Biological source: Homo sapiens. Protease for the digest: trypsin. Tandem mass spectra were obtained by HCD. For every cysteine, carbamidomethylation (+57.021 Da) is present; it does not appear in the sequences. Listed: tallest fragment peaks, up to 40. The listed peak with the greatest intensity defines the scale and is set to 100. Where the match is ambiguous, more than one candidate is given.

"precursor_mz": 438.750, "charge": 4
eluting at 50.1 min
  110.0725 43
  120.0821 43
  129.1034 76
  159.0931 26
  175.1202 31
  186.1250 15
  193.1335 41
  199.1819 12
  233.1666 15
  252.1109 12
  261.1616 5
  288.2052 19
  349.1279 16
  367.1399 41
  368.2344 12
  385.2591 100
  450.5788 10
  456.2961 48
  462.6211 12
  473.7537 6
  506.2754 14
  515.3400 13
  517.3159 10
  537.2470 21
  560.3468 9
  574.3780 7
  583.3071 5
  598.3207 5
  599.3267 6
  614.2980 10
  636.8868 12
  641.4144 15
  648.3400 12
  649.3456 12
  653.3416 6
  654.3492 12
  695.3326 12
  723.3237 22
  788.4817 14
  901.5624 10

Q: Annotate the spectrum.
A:
110.0725: imm(H)
120.0821: imm(F)
159.0931: imm(W)
175.1202: y1
186.1250: internal GK
193.1335: y3++
233.1666: internal LF-CO
252.1109: b2
261.1616: internal LF
288.2052: y2
349.1279: b3-H2O
367.1399: b3
368.2344: y3-NH3
385.2591: y3
456.2961: y4
462.6211: y12+++
473.7537: b8-H2O++
515.3400: y9++
537.2470: b5
636.8868: y11++
641.4144: y6
695.3326: a6
723.3237: b6
788.4817: y7
901.5624: y8

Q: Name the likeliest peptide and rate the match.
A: HNDLGWKLFGKAPLR (confidence 99%)